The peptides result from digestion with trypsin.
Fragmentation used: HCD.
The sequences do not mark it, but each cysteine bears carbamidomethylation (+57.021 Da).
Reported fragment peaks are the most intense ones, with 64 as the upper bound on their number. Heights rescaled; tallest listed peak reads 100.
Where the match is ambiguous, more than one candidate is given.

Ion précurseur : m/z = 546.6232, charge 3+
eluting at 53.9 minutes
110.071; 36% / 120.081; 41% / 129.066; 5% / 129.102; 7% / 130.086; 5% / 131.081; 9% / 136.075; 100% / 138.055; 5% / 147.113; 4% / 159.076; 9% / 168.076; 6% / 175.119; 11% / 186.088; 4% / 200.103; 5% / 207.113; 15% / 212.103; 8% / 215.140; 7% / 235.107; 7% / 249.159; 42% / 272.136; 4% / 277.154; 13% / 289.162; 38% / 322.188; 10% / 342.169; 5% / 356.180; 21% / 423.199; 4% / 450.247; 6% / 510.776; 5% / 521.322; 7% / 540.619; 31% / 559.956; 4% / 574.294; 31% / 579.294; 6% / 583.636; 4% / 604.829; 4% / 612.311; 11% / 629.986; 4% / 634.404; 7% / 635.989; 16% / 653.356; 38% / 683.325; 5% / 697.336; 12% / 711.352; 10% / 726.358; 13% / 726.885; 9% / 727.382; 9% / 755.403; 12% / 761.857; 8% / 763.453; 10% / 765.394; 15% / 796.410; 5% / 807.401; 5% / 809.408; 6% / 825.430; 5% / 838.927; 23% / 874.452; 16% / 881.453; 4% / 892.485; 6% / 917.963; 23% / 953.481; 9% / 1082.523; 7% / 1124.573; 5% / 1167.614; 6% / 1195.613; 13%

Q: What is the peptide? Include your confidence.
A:
- QGFPNRIVFQEFR, probability 98%

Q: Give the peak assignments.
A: 120.081 -> imm F, 168.076 -> b2-H2O, 175.119 -> y1, 186.088 -> b2, 322.188 -> y2, 342.169 -> b6-NH3++, 540.619 -> prec-H2O+++, 579.294 -> y4, 604.829 -> y9++, 653.356 -> y10++, 683.325 -> b6-NH3, 726.358 -> y5, 726.885 -> y11++, 727.382 -> y11++ isotope, 755.403 -> y12++, 796.410 -> b7-NH3, 825.430 -> y6